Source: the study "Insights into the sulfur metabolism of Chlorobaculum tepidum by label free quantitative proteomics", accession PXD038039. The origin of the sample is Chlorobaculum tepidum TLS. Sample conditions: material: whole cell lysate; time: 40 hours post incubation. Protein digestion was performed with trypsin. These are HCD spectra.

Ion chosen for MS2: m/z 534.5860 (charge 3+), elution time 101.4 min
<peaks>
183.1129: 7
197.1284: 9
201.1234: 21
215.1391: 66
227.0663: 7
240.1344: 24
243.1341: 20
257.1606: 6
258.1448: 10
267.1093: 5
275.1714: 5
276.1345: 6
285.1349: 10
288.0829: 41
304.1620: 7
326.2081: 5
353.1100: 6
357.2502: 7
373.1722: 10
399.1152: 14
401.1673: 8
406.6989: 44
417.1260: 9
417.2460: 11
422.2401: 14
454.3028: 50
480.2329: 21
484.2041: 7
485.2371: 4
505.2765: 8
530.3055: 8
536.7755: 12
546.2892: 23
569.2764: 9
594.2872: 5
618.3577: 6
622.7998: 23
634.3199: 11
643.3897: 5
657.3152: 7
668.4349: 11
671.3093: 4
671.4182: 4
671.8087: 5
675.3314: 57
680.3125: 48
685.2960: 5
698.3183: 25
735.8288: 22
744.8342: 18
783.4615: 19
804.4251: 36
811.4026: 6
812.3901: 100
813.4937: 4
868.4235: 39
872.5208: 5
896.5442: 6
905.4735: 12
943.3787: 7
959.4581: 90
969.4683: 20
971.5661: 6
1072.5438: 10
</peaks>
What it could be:
1. LEDGDIFHEEIER (prob. 0.99)
Calculated mass: 1600.7369 Da
Bond coverage: 11 of 12
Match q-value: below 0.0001
Organism: Chlorobaculum tepidum
Measured neutral mass: 1600.736 Da
Residues the ladder does not order: E12-R13
Fragment matches: {"304.1620": "y2+", "417.2460": "y3+", "546.2892": "y4+", "675.3314": "y5+", "812.3901": "y6+", "406.6989": "y6++", "959.4581": "y7+", "480.2329": "y7++", "1072.5438": "y8+", "536.7755": "y8++", "594.2872": "y9++", "622.7998": "y10++", "680.3125": "y11++", "744.8342": "y12++", "243.1341": "b2+", "657.3152": "y5-H2O+", "671.3093": "y11-H2O++", "735.8288": "y12-H2O++", "215.1391": "a2+", "267.1093": "int(HE)", "285.1349": "int(FH)", "288.0829": "int(DGD)", "401.1673": "int(DGDI)", "417.1260": "int(EDGD)", "671.8087": "y11-H2O++ iso1"}